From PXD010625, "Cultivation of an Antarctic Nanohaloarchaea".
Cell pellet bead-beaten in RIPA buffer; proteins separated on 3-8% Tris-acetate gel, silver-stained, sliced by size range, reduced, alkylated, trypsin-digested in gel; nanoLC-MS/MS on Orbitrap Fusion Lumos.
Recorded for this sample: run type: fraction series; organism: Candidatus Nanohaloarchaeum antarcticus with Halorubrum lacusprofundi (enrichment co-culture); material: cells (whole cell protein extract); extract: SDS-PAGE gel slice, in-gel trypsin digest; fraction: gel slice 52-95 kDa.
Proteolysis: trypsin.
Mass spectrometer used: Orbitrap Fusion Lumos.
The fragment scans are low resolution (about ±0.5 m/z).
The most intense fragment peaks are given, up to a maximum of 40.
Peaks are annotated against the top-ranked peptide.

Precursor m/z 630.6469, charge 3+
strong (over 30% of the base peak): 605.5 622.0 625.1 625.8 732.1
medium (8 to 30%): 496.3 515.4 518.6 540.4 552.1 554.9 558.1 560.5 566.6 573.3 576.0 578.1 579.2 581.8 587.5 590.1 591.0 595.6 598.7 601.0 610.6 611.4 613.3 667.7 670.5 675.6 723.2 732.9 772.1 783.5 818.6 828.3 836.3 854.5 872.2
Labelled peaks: y7 = 783.5 | y8 = 854.5 | y14^2+ = 772.1 | b9^2+ = 518.6 | b13^2+ = 732.1 | y9^2+ or y13^3+ = 496.3 | y6 or b6 = 670.5
Putative IDs:
1. FAEGHKNDHAIEIHGSK 99%
Modifications: none
Elemental formula: C82H124N26O26
Cleavages seen: 4 of 16
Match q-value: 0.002
Precursor neutral mass: 1888.919 Da